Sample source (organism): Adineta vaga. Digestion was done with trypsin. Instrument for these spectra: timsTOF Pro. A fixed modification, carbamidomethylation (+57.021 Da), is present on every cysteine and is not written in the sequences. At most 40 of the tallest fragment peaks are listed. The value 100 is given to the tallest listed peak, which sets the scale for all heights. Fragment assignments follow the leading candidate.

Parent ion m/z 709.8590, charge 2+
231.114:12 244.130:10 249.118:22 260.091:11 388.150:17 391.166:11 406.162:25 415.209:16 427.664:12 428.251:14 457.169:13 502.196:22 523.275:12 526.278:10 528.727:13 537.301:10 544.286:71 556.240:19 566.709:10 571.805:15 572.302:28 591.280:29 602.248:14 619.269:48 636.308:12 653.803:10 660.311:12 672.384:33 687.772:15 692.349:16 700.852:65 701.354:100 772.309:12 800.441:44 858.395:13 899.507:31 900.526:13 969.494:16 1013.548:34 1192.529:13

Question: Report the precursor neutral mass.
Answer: The neutral mass is 1417.703 Da, from (m/z − 1.00728) × 2.

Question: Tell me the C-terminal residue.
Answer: Lysine (K).

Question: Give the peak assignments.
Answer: 244.130 [y2-NH3]; 388.150 [b3-H2O]; 406.162 [b3]; 502.196 [b4-H2O]; 526.278 [y4-H2O]; 544.286 [y4]; 571.805 [y9²⁺]; 591.280 [a5]; 602.248 [b5-NH3]; 619.269 [b5]; 672.384 [y5]; 700.852 [precursor-H2O²⁺]; 701.354 [precursor-NH3²⁺]; 800.441 [y6]; 858.395 [b7-NH3]; 899.507 [y7]; 1013.548 [y8]

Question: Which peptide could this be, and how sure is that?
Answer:
- EFENVQKPWNK	almost certain

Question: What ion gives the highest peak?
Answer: Ion: precursor-NH3²⁺. m/z: 701.354. Corresponds to the whole peptide after loss of ammonia.

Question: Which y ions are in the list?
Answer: y4, y5, y6, y7, y8 and y9.

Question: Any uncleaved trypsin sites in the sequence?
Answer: The peptide contains none.